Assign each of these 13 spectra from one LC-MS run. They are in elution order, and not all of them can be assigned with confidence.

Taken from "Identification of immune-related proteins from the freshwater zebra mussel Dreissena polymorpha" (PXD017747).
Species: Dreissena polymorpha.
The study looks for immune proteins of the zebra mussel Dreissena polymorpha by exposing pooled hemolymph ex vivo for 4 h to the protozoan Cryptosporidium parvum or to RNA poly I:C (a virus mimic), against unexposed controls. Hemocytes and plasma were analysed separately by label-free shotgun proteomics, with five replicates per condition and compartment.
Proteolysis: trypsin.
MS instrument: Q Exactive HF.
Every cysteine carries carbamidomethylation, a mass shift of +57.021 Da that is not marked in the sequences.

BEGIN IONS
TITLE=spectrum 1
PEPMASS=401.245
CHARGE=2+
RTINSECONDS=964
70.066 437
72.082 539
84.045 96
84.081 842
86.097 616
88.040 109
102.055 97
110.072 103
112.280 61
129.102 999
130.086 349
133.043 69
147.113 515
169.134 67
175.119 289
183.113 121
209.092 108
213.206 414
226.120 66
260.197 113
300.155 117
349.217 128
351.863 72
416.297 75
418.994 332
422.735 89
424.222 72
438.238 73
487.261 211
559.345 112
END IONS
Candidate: unknown
Precursor neutral mass: 800.475 Da

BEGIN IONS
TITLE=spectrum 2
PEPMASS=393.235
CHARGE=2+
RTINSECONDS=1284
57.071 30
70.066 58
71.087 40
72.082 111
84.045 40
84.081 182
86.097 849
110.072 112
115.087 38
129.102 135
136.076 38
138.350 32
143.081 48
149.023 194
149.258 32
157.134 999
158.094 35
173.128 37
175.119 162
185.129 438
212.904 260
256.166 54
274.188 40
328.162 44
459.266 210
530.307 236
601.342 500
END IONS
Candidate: ALAAGQVR
Estimated probability: 0.85
Not ruled out: none
Mods: none; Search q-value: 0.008; Precursor neutral mass: 784.455 Da
Explained peaks: 72.08 is imm(V); 84.05 is imm(Q-NH3); 86.10 is imm(L/I); 115.09 is int AA-CO; 143.08 is int AA; 157.13 is a2+; 158.09 is y1-NH3+; 175.12 is y1+; 185.13 is b2+; 256.17 is b3+; 274.19 is y2+; 328.16 is int AAGQ; 459.27 is y4+; 530.31 is y5+; 601.34 is y6+

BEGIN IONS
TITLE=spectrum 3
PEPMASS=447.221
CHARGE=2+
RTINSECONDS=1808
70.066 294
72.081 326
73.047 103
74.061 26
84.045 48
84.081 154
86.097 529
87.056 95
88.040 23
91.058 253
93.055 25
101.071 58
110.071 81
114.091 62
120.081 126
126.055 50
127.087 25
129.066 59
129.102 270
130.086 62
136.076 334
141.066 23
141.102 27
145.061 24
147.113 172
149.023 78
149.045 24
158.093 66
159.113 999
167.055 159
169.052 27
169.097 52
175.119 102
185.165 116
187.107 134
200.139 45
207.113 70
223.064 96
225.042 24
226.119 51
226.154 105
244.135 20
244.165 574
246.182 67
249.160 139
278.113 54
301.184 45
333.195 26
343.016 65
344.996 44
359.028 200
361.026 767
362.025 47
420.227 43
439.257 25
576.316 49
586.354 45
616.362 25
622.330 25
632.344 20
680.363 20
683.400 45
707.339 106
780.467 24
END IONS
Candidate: no reliable match
Precursor neutral mass: 892.427 Da

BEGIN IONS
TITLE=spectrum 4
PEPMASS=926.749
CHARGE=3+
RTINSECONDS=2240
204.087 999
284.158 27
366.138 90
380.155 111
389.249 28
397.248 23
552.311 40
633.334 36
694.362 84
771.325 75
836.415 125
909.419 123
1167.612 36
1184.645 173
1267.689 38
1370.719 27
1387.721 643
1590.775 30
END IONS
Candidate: no confident match
Precursor neutral mass: 2777.225 Da

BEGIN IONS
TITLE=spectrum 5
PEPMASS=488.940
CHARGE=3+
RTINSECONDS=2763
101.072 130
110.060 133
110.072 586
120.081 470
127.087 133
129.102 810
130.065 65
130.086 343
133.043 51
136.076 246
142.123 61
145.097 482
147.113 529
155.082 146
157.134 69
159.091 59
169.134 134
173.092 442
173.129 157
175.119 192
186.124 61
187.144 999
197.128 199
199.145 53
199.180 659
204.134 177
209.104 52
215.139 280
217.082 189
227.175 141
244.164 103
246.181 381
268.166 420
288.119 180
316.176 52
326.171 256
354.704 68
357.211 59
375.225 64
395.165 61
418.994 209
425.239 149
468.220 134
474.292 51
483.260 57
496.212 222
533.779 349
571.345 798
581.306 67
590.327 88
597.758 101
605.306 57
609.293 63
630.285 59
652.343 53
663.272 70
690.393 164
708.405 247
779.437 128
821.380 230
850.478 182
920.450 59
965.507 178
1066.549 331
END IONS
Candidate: no peptide assigned
Precursor neutral mass: 1463.798 Da

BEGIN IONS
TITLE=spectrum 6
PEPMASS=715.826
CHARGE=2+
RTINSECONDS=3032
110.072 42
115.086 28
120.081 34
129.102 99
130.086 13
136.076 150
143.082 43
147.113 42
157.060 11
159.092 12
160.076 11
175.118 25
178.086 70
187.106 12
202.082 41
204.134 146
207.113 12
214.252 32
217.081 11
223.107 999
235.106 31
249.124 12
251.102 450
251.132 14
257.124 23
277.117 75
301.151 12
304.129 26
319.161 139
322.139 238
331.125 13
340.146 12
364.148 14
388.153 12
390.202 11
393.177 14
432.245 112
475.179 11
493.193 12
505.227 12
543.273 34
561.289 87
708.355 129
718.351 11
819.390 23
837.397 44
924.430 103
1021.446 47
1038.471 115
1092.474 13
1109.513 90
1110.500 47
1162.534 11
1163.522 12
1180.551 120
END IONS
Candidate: not identified
Precursor neutral mass: 1429.637 Da

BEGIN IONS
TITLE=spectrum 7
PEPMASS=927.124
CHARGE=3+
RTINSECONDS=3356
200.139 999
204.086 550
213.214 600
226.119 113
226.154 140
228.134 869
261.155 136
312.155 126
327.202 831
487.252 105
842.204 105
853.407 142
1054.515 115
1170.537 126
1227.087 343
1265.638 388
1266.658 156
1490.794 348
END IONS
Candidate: no reliable match
Precursor neutral mass: 2778.350 Da

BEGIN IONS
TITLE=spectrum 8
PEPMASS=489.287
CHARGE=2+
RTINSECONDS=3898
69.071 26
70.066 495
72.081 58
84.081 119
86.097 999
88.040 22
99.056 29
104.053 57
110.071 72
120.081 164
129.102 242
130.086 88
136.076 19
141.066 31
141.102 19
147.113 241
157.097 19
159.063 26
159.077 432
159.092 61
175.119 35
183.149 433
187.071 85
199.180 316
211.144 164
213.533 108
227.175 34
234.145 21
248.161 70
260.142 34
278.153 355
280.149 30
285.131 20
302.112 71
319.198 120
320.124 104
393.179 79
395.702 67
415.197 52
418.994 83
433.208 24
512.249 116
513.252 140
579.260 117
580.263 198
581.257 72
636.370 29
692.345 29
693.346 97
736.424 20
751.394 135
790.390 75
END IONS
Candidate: IIDFGLATK
Estimated probability: 0.75
Not ruled out: none
Precursor neutral mass: 976.559 Da
Explained peaks: 84.08 is imm(K-NH3); 86.10 is imm(L/I); 88.04 is imm(D); 120.08 is imm(F); 129.10 is y1-H2O+; 130.09 is y1-NH3+; 147.11 is y1+; 199.18 is a2+; 227.18 is b2+; 248.16 is y2+; 319.20 is y3+; 320.12 is int DFG; 433.21 is int IDFG; 636.37 is y6+; 751.39 is y7+

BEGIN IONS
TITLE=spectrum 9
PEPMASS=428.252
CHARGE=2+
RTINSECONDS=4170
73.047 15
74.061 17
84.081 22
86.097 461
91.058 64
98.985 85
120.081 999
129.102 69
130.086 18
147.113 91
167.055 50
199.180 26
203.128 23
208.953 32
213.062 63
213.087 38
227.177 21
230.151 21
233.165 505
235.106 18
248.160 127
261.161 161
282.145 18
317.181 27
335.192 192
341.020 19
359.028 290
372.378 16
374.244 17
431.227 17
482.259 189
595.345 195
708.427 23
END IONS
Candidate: FLIFSTK
Estimated probability: 0.98
Not ruled out: none
Mods: none; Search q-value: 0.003; Precursor neutral mass: 854.489 Da
Explained peaks: 74.06 is imm(T); 84.08 is imm(K-NH3); 86.10 is imm(L/I); 120.08 is imm(F); 129.10 is y1-H2O+; 130.09 is y1-NH3+; 147.11 is y1+; 199.18 is int LI-CO; 227.18 is int LI; 230.15 is y2-H2O+; 233.17 is a2+; 235.11 is int FS; 248.16 is y2+; 261.16 is b2+; 317.18 is y3-H2O+; 335.19 is y3+; 374.24 is b3+; 482.26 is y4+; 595.35 is y5+; 708.43 is y6+

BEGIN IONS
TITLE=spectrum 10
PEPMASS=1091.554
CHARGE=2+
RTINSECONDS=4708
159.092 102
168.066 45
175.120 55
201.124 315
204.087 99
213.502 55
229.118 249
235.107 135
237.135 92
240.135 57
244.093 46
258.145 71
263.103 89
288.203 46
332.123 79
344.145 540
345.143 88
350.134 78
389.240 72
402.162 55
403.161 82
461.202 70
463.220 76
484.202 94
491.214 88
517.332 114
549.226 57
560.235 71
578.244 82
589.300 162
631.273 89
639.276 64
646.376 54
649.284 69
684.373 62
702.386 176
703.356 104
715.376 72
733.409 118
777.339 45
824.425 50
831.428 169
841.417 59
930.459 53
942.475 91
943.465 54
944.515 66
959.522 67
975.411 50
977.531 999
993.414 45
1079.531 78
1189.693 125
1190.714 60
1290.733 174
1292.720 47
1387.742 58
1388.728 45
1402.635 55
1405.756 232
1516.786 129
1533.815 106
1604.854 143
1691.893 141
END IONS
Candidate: none found
Precursor neutral mass: 2181.093 Da

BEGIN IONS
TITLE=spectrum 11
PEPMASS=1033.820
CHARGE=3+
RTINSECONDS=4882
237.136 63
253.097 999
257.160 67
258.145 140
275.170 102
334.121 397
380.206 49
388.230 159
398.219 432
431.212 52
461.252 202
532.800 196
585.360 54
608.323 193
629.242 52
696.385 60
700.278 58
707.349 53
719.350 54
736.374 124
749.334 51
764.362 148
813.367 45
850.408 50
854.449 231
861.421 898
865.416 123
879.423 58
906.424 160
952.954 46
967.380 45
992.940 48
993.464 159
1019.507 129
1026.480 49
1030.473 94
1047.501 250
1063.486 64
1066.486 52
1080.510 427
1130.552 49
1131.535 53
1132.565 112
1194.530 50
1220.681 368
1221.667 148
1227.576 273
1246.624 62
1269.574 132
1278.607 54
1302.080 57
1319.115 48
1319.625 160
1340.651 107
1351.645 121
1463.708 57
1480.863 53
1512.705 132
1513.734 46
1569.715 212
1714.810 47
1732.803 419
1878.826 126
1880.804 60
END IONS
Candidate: no reliable match
Precursor neutral mass: 3098.438 Da
Some peaks fit a peptide that may have been co-isolated: WM[Oxidation]YGGDLFSQEQFWQK [z=2] - 275.17 is y2+; 334.12 is b2+; 461.25 is y3+; 608.32 is y4+; 736.37 is y5+; 865.42 is y6+; 1080.51 is y8+; 1227.58 is y9+; 1512.71 is y12+; 1732.80 is y14+

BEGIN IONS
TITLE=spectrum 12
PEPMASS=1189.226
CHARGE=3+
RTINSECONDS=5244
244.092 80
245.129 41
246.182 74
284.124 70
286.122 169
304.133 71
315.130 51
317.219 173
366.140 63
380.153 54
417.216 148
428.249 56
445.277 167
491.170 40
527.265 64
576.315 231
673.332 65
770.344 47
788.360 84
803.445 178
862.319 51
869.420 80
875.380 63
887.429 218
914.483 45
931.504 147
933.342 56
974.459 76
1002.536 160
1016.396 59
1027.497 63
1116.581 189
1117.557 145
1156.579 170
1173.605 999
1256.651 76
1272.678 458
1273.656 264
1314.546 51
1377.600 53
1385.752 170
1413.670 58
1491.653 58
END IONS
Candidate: none found
Precursor neutral mass: 3564.656 Da

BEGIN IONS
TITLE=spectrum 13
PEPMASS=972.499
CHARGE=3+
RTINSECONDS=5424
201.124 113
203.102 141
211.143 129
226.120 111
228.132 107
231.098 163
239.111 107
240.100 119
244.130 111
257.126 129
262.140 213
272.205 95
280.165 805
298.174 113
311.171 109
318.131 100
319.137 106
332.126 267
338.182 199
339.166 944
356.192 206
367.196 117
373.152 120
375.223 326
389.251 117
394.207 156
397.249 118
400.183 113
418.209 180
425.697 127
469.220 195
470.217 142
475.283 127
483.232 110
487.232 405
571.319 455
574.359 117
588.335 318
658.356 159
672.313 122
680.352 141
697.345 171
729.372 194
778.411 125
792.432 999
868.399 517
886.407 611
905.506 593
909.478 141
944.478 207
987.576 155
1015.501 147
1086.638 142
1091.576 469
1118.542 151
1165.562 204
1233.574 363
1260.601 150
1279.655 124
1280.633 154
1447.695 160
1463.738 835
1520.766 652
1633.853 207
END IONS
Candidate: none found
Precursor neutral mass: 2914.475 Da